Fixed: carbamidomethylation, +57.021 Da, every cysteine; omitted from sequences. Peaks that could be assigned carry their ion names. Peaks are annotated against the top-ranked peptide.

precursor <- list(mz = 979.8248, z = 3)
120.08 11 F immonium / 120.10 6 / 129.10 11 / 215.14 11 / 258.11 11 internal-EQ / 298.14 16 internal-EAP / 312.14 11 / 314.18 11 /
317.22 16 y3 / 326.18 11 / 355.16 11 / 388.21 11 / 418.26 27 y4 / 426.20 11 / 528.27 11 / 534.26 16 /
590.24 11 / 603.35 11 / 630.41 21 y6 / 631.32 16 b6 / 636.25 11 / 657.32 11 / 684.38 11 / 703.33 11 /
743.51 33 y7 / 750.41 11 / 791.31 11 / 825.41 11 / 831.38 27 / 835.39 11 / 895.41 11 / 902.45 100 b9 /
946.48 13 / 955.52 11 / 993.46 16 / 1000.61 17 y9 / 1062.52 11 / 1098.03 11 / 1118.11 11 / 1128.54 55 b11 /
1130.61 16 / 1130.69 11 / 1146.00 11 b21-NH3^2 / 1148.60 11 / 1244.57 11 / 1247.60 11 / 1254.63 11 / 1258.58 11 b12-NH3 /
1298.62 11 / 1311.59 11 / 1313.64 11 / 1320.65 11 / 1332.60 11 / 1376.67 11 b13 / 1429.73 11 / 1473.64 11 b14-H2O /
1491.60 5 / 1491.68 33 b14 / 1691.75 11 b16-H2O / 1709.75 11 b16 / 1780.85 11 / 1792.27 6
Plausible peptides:
1) [Gln->pyro-Glu]-QTAPIHAEAPEFTDMSVEQEILVTGIK, probability 90%
Modified residues: cyclisation to pyroglutamate on the N-terminus; Calculated mass: 2936.4477 Da; Mass error: +1.6 ppm; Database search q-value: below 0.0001; Residues whose order the peaks leave open: Q1-H6, A7-A9, P10-E11, F12-T13, M15-S16, V17-E18, Q19-E20, L22-V23, G25-K27

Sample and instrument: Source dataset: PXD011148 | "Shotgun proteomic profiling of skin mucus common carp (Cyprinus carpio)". The sample under study is from Cyprinus carpio. For digestion, trypsin was used. Acquisition instrument: TripleTOF 5600.